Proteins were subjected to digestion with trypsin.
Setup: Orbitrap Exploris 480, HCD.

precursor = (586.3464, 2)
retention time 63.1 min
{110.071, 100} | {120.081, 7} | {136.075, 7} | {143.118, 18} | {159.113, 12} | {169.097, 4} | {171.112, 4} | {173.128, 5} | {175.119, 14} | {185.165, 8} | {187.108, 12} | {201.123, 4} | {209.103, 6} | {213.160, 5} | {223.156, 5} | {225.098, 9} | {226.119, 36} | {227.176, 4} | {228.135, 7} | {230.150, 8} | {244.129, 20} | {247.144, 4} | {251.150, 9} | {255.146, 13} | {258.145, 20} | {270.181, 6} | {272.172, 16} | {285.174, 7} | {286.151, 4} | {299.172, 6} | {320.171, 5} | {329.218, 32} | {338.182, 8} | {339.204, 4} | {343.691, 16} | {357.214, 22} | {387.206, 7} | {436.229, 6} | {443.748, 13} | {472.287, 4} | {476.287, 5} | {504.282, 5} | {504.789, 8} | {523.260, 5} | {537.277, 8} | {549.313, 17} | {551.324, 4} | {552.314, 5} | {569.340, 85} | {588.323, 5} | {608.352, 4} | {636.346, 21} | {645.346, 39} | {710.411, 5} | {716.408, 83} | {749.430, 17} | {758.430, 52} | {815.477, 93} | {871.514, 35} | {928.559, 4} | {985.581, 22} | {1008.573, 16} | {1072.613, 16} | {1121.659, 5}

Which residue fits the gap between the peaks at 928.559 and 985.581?
gap=57.022; residue=glycine (G); residue mass=57.021

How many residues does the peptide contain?
It contains 11 residues.

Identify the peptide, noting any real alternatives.
VSGIVFPTVPR
Match confidence: near certain, 99%
Competing matches: none in contention

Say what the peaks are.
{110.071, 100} [?] | {120.081, 7} [imm. F] | {136.075, 7} [?] | {143.118, 18} [GI-CO internal] | {159.113, 12} [a2] | {169.097, 4} [b2-H2O] | {171.112, 4} [GI internal] | {173.128, 5} [TV-CO internal] | {175.119, 14} [y1] | {185.165, 8} [IV-CO internal] | {187.108, 12} [b2] | {201.123, 4} [TV internal] | {209.103, 6} [?] | {213.160, 5} [IV internal] | {223.156, 5} [?] | {225.098, 9} [?] | {226.119, 36} [b3-H2O] | {227.176, 4} [?] | {228.135, 7} [?] | {230.150, 8} [?] | {244.129, 20} [b3] | {247.144, 4} [VF internal] | {251.150, 9} [?] | {255.146, 13} [y2-NH3] | {258.145, 20} [SGI internal] | {270.181, 6} [GIV internal] | {272.172, 16} [y2] | {285.174, 7} [y5 2+] | {286.151, 4} [?] | {299.172, 6} [?] | {320.171, 5} [?] | {329.218, 32} [a4] | {338.182, 8} [?] | {339.204, 4} [b4-H2O] | {343.691, 16} [?] | {357.214, 22} [b4] | {387.206, 7} [?] | {436.229, 6} [?] | {443.748, 13} [?] | {472.287, 4} [y4] | {476.287, 5} [?] | {504.282, 5} [?] | {504.789, 8} [?] | {523.260, 5} [?] | {537.277, 8} [?] | {549.313, 17} [?] | {551.324, 4} [?] | {552.314, 5} [y5-NH3] | {569.340, 85} [y5] | {588.323, 5} [?] | {608.352, 4} [?] | {636.346, 21} [?] | {645.346, 39} [?] | {710.411, 5} [?] | {716.408, 83} [y6] | {749.430, 17} [?] | {758.430, 52} [?] | {815.477, 93} [y7] | {871.514, 35} [?] | {928.559, 4} [y8] | {985.581, 22} [y9] | {1008.573, 16} [?] | {1072.613, 16} [y10] | {1121.659, 5} [?]

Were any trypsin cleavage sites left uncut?
Missed sites: 0.

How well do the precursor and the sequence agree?
m/z (calc) = 586.3453; error = +1.8 ppm.

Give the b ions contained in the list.
b2, b3 and b4.